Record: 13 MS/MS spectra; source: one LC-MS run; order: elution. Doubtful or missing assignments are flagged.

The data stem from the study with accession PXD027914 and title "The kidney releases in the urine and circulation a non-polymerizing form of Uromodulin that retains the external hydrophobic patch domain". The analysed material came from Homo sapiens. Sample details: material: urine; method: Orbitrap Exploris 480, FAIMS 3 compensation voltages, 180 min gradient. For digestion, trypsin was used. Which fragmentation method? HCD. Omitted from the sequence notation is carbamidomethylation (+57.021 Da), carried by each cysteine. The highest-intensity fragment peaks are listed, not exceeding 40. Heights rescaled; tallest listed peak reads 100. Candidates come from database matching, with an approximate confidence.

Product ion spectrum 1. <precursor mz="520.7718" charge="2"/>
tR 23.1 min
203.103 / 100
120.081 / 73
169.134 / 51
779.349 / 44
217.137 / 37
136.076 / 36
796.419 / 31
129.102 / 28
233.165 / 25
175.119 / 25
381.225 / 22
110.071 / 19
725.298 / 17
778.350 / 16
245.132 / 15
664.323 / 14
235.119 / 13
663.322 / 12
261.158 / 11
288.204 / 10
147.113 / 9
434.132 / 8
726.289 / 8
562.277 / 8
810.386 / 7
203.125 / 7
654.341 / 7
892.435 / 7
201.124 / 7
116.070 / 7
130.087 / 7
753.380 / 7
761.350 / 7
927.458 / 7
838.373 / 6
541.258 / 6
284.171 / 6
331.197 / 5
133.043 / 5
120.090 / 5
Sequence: LMAALCPHK
ID confidence: 99%
Lower-ranked matches: none
Molecular formula: C45H77N13O11S2
Bonds covered: 7 of 8
Termini: one end was not made by the enzyme
Explained peaks:
* 217.137 = a2
* 796.419 = y7
* 129.102 = y1-H2O
* 381.225 = y3
* 110.071 = H immonium
* 245.132 = b2
* 147.113 = y1
* 654.341 = y5
* 130.087 = y1-NH3
* 927.458 = y8
* 541.258 = y4
* 284.171 = y2
* 133.043 = C(cam) immonium

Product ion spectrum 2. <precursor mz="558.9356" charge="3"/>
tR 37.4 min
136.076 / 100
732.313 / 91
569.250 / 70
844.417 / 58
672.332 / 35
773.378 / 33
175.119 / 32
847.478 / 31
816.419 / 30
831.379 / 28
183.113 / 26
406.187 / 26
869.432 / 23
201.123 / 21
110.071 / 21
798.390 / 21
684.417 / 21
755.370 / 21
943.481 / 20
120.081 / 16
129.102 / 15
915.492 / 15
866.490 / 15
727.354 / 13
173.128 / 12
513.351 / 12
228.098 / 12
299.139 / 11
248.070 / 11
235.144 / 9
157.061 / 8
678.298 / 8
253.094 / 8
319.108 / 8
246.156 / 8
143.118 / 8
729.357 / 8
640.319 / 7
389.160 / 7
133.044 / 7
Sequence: SLRAEDTAVYYCAR
ID confidence: 99%
Lower-ranked matches: none
Molecular formula: C71H111N21O24S
Bonds covered: 9 of 13
Termini: one end was not made by the enzyme
Explained peaks:
* 136.076 = Y immonium
* 732.313 = y5
* 569.250 = y4
* 844.417 = b8
* 672.332 = b6
* 773.378 = b7
* 175.119 = y1
* 816.419 = a8
* 831.379 = y6
* 183.113 = b2-H2O
* 406.187 = y3
* 201.123 = b2
* 755.370 = b7-H2O
* 943.481 = b9
* 915.492 = a9
* 173.128 = a2
* 246.156 = y2
* 389.160 = y3-NH3
* 133.044 = C(cam) immonium

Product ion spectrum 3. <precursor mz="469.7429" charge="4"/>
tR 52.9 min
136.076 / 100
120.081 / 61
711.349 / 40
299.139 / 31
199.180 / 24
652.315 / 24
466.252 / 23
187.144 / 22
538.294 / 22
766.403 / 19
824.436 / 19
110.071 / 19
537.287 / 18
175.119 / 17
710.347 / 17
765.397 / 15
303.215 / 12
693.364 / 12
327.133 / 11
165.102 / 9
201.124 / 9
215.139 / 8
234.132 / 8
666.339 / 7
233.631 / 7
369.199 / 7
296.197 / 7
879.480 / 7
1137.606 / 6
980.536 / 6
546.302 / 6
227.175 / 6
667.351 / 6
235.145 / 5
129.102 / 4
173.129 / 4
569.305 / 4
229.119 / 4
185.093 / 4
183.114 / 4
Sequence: FQTPQHPSFLFQDKR
ID confidence: 90%
Lower-ranked matches: none
Molecular formula: C87H126N24O23
Bonds covered: 5 of 14
Termini: one end was not made by the enzyme
Explained peaks:
* 120.081 = F immonium
* 110.071 = H immonium
* 175.119 = y1
* 303.215 = y2
* 693.364 = y5
* 1137.606 = y9
* 546.302 = y4
* 569.305 = y9(2+)

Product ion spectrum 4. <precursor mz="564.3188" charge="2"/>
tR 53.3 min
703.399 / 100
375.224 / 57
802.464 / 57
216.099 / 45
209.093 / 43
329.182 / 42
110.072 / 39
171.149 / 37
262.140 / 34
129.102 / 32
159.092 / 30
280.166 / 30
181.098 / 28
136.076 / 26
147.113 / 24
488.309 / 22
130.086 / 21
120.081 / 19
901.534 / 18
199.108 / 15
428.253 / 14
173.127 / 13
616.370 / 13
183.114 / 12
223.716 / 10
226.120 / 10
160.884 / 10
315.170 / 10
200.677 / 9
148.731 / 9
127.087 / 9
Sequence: EPVVSQIIDK
ID confidence: 99%
Lower-ranked matches: none
Molecular formula: C50H86N12O17
Bonds covered: 8 of 9
Termini: one end was not made by the enzyme
Explained peaks:
* 703.399 = y6
* 375.224 = y3
* 802.464 = y7
* 216.099 = int SQ
* 209.093 = b2-H2O
* 329.182 = int SQI
* 262.140 = y2
* 129.102 = y1-H2O
* 147.113 = y1
* 488.309 = y4
* 130.086 = y1-NH3
* 901.534 = y8
* 199.108 = a2
* 428.253 = int VSQI
* 616.370 = y5

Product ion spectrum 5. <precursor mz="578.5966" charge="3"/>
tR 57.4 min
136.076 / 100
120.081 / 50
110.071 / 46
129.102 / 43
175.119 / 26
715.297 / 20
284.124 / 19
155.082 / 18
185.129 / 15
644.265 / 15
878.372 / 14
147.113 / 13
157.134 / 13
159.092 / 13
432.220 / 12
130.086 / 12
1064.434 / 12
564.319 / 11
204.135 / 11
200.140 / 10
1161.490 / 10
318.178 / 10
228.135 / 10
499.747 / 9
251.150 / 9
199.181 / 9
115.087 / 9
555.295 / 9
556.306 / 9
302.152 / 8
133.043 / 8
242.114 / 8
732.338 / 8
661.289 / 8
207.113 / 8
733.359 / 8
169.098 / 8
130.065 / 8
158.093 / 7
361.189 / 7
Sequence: none found

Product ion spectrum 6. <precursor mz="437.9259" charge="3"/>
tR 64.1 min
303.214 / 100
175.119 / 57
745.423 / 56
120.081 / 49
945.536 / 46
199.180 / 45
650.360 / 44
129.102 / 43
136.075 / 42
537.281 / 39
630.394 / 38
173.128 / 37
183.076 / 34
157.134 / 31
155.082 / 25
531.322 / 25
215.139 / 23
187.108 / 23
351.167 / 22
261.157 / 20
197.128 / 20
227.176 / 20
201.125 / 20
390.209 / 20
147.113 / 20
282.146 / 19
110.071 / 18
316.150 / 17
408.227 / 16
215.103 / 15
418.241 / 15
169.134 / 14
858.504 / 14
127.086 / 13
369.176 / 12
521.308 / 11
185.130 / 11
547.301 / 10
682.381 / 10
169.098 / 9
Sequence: IT(-h2o)AVSLDVLDKR
ID confidence: 55%
Lower-ranked matches: ITAVS(-h2o)LDVLDKR (10%)
The doubt is over which residue is modified.
Explained peaks under the best match:
* 303.214 = y2
* 175.119 = y1
* 745.423 = y6
* 945.536 = y8
* 630.394 = y5
* 531.322 = y4
* 197.128 = b2
* 316.150 = int SLD
* 418.241 = y3
* 169.134 = a2
* 858.504 = y7
* 682.381 = b7

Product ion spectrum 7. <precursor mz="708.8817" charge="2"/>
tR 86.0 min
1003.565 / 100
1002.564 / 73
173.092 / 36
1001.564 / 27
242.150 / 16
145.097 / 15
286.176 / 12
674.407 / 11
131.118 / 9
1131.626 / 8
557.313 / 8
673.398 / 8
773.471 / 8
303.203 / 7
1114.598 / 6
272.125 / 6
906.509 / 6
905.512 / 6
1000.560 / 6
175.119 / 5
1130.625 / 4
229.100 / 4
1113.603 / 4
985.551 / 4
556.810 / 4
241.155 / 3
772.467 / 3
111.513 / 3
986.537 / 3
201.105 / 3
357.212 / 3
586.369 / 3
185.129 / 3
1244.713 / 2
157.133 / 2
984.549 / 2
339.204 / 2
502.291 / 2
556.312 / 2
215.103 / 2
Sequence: unknown

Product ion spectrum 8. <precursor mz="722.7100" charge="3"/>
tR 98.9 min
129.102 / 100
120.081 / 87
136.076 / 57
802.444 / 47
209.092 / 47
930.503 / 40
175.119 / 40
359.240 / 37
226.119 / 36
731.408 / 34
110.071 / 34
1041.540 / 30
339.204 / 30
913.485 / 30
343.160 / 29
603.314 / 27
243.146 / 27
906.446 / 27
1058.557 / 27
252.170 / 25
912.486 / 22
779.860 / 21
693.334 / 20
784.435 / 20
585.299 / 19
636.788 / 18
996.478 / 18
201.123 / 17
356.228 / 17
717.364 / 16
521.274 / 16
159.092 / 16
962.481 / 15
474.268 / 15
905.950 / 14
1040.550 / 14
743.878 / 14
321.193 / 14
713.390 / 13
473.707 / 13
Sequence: NKLND(-h2o)LEDALQQAKEDLAR
ID confidence: 30%
Lower-ranked matches: NKLNDLED(-h2o)ALQQAKEDLAR (30%); NKLNDLE(-h2o)DALQQAKEDLAR (25%)
The doubt is over which residue is modified.
Explained peaks under the best match:
* 802.444 = y7
* 930.503 = y8
* 175.119 = y1
* 359.240 = y3
* 226.119 = b2-NH3
* 731.408 = y6
* 1041.540 = y9-NH3
* 339.204 = b3-NH3
* 913.485 = y8-NH3
* 603.314 = y5
* 243.146 = b2
* 906.446 = y16(2+) M+1
* 1058.557 = y9
* 912.486 = y8-H2O
* 784.435 = y7-H2O
* 585.299 = y5-H2O
* 356.228 = b3
* 521.274 = y9-NH3(2+)
* 962.481 = y17(2+)
* 474.268 = y4
* 905.950 = y16(2+)
* 1040.550 = y9-H2O
* 743.878 = y13(2+)
* 713.390 = y6-H2O

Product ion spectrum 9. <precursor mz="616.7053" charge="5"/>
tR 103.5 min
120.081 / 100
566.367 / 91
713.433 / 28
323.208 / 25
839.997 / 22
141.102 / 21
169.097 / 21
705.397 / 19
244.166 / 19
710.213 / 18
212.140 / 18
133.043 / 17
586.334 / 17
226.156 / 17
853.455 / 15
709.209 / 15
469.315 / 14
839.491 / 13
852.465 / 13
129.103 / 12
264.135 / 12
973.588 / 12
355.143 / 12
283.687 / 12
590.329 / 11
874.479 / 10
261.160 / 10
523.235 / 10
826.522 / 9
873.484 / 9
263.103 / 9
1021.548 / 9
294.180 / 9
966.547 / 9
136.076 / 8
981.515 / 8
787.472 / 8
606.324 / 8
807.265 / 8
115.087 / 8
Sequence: no peptide assigned

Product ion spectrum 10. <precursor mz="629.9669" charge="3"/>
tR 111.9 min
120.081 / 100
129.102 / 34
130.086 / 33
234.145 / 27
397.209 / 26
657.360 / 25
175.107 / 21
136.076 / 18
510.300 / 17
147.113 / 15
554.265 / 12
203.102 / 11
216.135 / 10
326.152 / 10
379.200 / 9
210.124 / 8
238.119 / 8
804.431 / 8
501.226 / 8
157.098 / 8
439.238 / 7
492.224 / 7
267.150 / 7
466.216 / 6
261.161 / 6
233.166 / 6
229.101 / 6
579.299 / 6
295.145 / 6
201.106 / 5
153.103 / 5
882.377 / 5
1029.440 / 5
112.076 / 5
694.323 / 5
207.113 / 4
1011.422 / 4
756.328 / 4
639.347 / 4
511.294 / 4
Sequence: TTPPMLDSDGS(-h2o)FFLYSK
ID confidence: 10%
Lower-ranked matches: TTPPMLDS(-h2o)DGSFFLYSK (10%); TTPPMLD(-h2o)SDGSFFLYSK (5%); TTPPMLDSD(-h2o)GSFFLYSK (5%)
The doubt is over which residue is modified.
Explained peaks under the best match:
* 120.081 = F immonium
* 129.102 = y1-H2O
* 130.086 = y1-NH3
* 234.145 = y2
* 397.209 = b4
* 657.360 = y5
* 175.107 = a2
* 136.076 = Y immonium
* 510.300 = y4
* 147.113 = y1
* 554.265 = int PPMLD
* 203.102 = b2
* 216.135 = y2-H2O
* 326.152 = int PPM
* 379.200 = b4-H2O
* 804.431 = y6
* 439.238 = int PPML
* 267.150 = int FF-CO
* 261.161 = int FL
* 233.166 = int FL-CO
* 229.101 = int PM
* 295.145 = int FF
* 201.106 = int PM-CO
* 639.347 = y5-H2O

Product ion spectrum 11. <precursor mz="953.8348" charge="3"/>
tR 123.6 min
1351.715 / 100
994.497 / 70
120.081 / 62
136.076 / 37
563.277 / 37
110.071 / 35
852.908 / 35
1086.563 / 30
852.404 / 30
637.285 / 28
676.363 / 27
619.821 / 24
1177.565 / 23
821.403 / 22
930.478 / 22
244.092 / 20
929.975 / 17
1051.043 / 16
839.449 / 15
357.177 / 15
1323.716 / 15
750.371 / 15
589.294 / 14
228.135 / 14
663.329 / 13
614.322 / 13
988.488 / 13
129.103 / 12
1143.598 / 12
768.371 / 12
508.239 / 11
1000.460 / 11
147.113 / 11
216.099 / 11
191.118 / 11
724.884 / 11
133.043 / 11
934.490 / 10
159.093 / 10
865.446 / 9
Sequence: SGNTFRPEVHLLPPPSEELALNELVT
ID confidence: 90%
Lower-ranked matches: none
Molecular formula: C128H203N33O41
Bonds covered: 11 of 25
Termini: one end was not made by the enzyme
Explained peaks:
* 1351.715 = b12
* 994.497 = b18(2+)
* 120.081 = F immonium
* 563.277 = b10(2+)
* 110.071 = H immonium
* 1086.563 = b20(2+)
* 637.285 = int PPPSEE
* 676.363 = b12(2+)
* 619.821 = b11(2+)
* 930.478 = b17(2+) M+1
* 244.092 = int NE
* 929.975 = b17(2+)
* 1051.043 = b19(2+)
* 357.177 = int LNE
* 1323.716 = a12
* 228.135 = int LN
* 663.329 = b6
* 988.488 = b9
* 508.239 = int PPPSE
* 216.099 = int NT
* 724.884 = b13(2+)
* 865.446 = b16(2+)

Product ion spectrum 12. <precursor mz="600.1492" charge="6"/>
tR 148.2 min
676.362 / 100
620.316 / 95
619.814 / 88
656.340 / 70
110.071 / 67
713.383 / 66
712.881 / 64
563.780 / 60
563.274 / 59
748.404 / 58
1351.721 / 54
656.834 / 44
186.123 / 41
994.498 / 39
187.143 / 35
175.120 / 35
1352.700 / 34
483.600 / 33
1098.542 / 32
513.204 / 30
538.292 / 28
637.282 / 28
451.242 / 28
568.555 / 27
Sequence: SGNTFRPEVHLLPPPSEELALNELVTLTCLAR + a sodium ion in place of a proton (+21.982 Da) (site open)
ID confidence: 40%
Lower-ranked matches: none
Explained peaks:
* 676.362 = b12(2+)
* 620.316 = y5
* 619.814 = b11(2+)
* 656.340 = y11(2+)
* 110.071 = H immonium
* 713.383 = y12(2+) M+1
* 712.881 = y12(2+)
* 563.780 = b10(2+) M+1
* 563.274 = b10(2+)
* 748.404 = y13(2+)
* 1351.721 = b12
* 994.498 = b18(2+)
* 175.120 = y1
* 483.600 = b13(3+)
* 637.282 = int PPPSEE
* 451.242 = b12(3+)

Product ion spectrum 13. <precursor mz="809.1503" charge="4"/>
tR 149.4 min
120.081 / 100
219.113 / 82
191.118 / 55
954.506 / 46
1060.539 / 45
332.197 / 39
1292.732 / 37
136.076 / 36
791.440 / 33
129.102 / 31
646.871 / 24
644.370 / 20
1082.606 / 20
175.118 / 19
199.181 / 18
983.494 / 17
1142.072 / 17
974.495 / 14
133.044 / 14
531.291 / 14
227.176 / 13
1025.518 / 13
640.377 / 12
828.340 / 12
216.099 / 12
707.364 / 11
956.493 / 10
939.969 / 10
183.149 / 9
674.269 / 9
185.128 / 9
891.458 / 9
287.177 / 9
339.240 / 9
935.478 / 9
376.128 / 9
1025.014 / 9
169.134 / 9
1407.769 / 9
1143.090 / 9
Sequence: FALLMTNCYATPSSN(-nh3)ATDPLKYFIIQDR
ID confidence: 65%
Lower-ranked matches: none
Explained peaks:
* 120.081 = F immonium
* 219.113 = b2
* 191.118 = a2
* 954.506 = y7
* 1060.539 = y19(2+)
* 332.197 = b3
* 1292.732 = y10
* 136.076 = Y immonium
* 791.440 = y6
* 646.871 = y10(2+)
* 644.370 = y5
* 1082.606 = y8
* 175.118 = y1
* 199.181 = int LL-CO
* 1142.072 = y20(2+)
* 974.495 = y17(2+)
* 133.044 = C(cam) immonium
* 531.291 = y4
* 227.176 = int LL
* 1025.518 = y18(2+) M+1
* 216.099 = int TN
* 707.364 = y19(3+)
* 185.128 = int AL
* 339.240 = int PLK
* 376.128 = int TNC
* 1025.014 = y18(2+)
* 1407.769 = y11